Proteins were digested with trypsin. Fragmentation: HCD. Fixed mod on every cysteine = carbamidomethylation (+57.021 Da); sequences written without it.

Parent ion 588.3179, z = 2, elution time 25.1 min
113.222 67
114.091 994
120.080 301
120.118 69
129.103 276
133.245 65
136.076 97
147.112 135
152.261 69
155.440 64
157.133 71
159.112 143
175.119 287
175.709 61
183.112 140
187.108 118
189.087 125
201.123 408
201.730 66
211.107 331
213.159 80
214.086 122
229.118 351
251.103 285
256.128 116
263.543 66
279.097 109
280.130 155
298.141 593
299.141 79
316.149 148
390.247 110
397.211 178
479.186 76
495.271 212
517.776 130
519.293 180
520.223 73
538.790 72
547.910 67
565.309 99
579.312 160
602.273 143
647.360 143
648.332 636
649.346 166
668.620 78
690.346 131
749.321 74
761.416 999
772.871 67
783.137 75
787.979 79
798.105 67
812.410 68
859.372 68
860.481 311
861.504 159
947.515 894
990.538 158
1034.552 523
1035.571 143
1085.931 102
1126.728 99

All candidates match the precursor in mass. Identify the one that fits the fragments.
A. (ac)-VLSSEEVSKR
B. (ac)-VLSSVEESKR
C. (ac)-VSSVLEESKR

Option C: (ac)-VSSVLEESKR. A count of matched b and y ions gives 4 for A, 6 for B and 11 for C.

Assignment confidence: 0.99
Explained peaks:
- y1 +R, 175.119
- y3 +SK, 390.247
- y4 +E, 519.293
- y5 +E, 648.332
- y6 +L, 761.416
- y7 +V, 860.481
- y8 +S, 947.515
- y9 +S, 1034.552
- y9^2+, 517.776
- b2 +(ac)-VS, 229.118
- b3 +S, 316.149
- b2-H2O, 211.107
- b3-H2O, 298.141
- b4-H2O, 397.211
- a1, 114.091
- a2, 201.123
- precursor-H2O^2+, 579.312
- internal SV-CO, 159.112
- internal SV, 187.108
- internal VL, 213.159